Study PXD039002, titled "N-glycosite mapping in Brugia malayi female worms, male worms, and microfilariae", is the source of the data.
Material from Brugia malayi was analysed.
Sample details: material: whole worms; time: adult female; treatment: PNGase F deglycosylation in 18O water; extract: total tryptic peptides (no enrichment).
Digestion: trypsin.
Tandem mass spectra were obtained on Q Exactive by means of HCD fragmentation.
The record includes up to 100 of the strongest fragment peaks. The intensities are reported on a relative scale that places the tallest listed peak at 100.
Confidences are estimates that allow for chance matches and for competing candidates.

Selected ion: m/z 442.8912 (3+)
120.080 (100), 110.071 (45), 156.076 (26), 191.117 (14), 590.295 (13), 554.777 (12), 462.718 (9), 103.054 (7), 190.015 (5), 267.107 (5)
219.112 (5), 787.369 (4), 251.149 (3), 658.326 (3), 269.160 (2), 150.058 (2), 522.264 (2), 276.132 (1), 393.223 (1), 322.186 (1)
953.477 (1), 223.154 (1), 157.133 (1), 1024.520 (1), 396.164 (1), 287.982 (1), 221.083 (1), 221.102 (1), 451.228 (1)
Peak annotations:
  156.076 y1
  269.160 y2
  658.326 y5
  787.369 y6
  462.718 y7^2
  554.777 y9^2
  590.295 y10^2
  219.112 b2
  251.149 y2-H2O
  191.117 a2
  267.107 HE internal
  276.132 FQ internal
  322.186 ALH internal
  393.223 AALH internal
  451.228 ALHE internal
  110.071 imm(H)
  120.080 imm(F)
Shortlist:
1. FAALHEFQNLH - 0.99
Cleavages seen: 7 of 10; Precursor neutral mass: 1325.652 Da; Peptide ends: one end was not made by the enzyme